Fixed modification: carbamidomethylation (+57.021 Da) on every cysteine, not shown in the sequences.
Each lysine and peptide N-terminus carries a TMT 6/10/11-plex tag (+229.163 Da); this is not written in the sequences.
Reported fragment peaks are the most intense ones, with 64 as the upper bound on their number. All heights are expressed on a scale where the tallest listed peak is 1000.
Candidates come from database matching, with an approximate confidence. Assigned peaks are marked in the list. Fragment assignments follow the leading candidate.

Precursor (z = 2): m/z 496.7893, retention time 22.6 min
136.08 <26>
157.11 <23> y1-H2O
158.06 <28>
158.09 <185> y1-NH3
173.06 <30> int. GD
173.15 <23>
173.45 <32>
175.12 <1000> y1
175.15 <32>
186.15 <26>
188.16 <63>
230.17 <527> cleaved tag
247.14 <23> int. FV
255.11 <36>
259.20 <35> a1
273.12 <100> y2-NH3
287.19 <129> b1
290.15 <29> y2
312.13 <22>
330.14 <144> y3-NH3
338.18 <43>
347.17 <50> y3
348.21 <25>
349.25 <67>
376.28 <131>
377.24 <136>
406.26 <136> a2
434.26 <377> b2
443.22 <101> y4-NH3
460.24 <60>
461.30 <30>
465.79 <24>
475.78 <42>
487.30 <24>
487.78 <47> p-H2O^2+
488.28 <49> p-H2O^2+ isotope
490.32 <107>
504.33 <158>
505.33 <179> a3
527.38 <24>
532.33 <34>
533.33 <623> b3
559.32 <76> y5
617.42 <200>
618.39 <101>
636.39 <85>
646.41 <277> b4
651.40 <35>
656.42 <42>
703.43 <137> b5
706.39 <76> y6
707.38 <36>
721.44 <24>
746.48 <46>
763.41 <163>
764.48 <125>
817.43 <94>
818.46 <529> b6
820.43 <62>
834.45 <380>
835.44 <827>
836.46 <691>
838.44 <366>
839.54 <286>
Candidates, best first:
1. GFVLGDR [confident, 99%]
Formula: C42[13C]4H74N11[15N]O12
Calculated mass: 991.5654 Da
Precursor mass error: -1.3 ppm
Order not fixed by the main ion series: none

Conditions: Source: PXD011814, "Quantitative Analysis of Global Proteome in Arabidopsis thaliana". The material is from Arabidopsis thaliana. Conditions of this sample: material: seedling. The digest was prepared with trypsin. Tandem mass spectra were obtained on Q Exactive by means of HCD fragmentation.